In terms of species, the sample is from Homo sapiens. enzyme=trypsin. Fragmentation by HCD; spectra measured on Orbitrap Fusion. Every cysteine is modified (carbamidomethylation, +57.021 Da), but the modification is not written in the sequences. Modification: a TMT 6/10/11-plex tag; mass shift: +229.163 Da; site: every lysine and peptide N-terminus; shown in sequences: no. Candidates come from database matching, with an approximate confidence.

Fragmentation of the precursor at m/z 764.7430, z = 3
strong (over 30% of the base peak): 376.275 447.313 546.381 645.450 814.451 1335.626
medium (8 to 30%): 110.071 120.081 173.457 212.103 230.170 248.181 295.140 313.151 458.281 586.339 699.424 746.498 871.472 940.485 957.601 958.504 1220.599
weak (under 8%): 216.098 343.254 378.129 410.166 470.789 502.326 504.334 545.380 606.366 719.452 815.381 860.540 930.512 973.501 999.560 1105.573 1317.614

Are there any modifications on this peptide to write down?
None to report.

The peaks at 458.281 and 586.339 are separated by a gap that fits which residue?
The gap equals 128.058 and corresponds to glutamine (Q), which has a residue mass of 128.059.

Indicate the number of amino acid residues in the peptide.
17 residues.

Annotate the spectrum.
y1 +K 376.275
y2 +A 447.313
y3 +V 546.381
y4 +V 645.450
y5 +T 746.498
y6 +N 860.540
y7 +P 957.601
b1 +L 343.254
b2 +D 458.281
b3 +Q 586.339
b4 +L 699.424
b5 +D 814.451
b6 +G 871.472
b7 +S 958.504
b8 +F 1105.573
b9 +D 1220.599
b10 +D 1335.626
y7-NH3²⁺ 470.789
b7-H2O 940.485
b10-H2O 1317.614
a7 930.512
int. PN 212.103
int. NT 216.098
int. PNT-H2O 295.140
int. PNT 313.151
int. FDD 378.129
F immonium 120.081
whole tag 230.170

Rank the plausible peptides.
LDQLDGSFDDPNTVVAK
How sure: confident, 99%

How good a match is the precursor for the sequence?
Calc. m/z 764.7423, error +0.9 ppm.

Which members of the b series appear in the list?
b1, b2, b3, b4, b5, b6, b7, b8, b9 and b10.

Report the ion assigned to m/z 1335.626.
m/z 1335.626 represents b10, namely the first 10 residues (LDQLDGSFDD), charge 1+.